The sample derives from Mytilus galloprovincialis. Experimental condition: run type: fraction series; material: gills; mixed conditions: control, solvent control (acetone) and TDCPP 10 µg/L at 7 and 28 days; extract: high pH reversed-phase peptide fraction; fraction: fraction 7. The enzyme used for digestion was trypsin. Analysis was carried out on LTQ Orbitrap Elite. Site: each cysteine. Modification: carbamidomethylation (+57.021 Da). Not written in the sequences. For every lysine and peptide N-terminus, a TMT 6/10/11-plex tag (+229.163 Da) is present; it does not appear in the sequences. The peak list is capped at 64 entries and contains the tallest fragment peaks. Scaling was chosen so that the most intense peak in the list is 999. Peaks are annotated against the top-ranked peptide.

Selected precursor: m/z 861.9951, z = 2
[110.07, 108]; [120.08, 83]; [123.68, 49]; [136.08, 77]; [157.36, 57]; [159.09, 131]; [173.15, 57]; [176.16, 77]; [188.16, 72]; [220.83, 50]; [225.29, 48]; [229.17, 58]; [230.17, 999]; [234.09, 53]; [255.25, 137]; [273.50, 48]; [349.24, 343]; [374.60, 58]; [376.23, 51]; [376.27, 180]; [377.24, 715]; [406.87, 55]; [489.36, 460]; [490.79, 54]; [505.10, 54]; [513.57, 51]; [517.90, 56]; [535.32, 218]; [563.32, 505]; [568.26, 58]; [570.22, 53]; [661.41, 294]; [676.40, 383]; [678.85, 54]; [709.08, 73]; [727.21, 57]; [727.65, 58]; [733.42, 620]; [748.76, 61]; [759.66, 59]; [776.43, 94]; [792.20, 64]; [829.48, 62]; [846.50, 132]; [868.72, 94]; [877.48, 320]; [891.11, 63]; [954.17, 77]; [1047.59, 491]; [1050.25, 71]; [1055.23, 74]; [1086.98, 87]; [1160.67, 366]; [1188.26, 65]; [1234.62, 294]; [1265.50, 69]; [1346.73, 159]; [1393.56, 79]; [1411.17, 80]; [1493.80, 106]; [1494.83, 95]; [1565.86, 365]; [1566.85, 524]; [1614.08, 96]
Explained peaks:
| m/z | ion |
|---|---|
| 376.27 | y1 +K |
| 489.36 | y2 +L |
| 661.41 | y4 +GD |
| 776.43 | y5 +D |
| 877.48 | y6 +T |
| 1047.59 | y8 +GI |
| 1160.67 | y9 +L |
| 1346.73 | y10 +W |
| 377.24 | b1 +F |
| 563.32 | b2 +W |
| 676.40 | b3 +L |
| 733.42 | b4 +G |
| 846.50 | b5 +I |
| 1234.62 | b9 |
| 349.24 | a1 |
| 535.32 | a2 |
| 120.08 | immonium F |
| 159.09 | immonium W |
| 230.17 | cleaved tag |
ID: FWLGITDGDLK
Certainty: 0.99
Other possibilities: nothing close
Precursor error: -0.1 ppm
Explained intensity: 64%
Bond coverage: 9 of 10
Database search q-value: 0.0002
Observed mass: 1721.976 Da